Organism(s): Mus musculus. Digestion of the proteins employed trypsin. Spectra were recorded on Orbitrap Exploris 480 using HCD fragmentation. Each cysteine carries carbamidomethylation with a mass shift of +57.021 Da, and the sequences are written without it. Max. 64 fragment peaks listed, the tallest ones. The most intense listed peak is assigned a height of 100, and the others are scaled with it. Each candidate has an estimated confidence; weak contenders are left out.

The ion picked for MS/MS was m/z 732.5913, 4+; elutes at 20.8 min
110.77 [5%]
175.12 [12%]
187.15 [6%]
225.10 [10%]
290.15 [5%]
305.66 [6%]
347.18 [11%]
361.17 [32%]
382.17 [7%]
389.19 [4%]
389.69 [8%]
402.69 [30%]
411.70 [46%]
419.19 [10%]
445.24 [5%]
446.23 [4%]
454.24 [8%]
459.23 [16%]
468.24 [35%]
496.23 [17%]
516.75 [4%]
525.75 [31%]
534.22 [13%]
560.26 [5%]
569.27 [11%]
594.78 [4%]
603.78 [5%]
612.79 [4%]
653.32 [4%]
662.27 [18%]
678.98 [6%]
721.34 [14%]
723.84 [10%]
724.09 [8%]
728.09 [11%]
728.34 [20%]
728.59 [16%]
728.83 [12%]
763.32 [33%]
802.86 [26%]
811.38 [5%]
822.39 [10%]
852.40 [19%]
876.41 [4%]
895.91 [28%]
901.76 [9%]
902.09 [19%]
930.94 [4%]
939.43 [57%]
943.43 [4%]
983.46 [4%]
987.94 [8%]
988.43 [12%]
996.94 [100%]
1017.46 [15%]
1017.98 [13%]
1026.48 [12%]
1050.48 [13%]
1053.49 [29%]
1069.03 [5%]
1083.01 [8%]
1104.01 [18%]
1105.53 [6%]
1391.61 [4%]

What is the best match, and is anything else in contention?
1. SHRDPQTLDSSVGRPEDSSLTQDEDR (confidence 0.99)

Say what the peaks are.
175.12 [y1], 225.10 [b2], 290.15 [y2], 361.17 [b6(2+)], 382.17 [y6(2+)], 402.69 [b7-H2O(2+)], 411.70 [b7(2+)], 419.19 [y3], 459.23 [b8-H2O(2+)], 468.24 [b8(2+)], 496.23 [b4], 516.75 [b9-H2O(2+)], 525.75 [b9(2+)], 534.22 [y4], 560.26 [b10-H2O(2+)], 569.27 [b10(2+)], 603.78 [b11-H2O(2+)], 612.79 [b11(2+)], 653.32 [b12-H2O(2+)], 662.27 [y5], 721.34 [b6], 728.09 [p-H2O(4+)], 728.34 [p-NH3(4+)], 728.59 [p-NH3(4+) iso1], 728.83 [p-NH3(4+) iso2], 763.32 [y6], 802.86 [y14(2+)], 811.38 [y22(3+)], 822.39 [b7], 852.40 [y15(2+)], 876.41 [y7], 895.91 [y16(2+)], 901.76 [y24(3+)], 902.09 [y24(3+) iso1], 930.94 [b17-NH3(2+)], 939.43 [b17(2+)], 987.94 [y18-H2O(2+)], 988.43 [y18-NH3(2+)], 996.94 [y18(2+)], 1017.46 [b19-H2O(2+)], 1017.98 [b19-NH3(2+)], 1026.48 [b19(2+)], 1053.49 [y19(2+)], 1083.01 [b20(2+)], 1104.01 [y20(2+)], 1391.61 [y12]

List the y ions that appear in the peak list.
y1, y2, y3, y4, y5, y6, y7, y12, y14, y15, y16, y18, y19, y20, y22 and y24.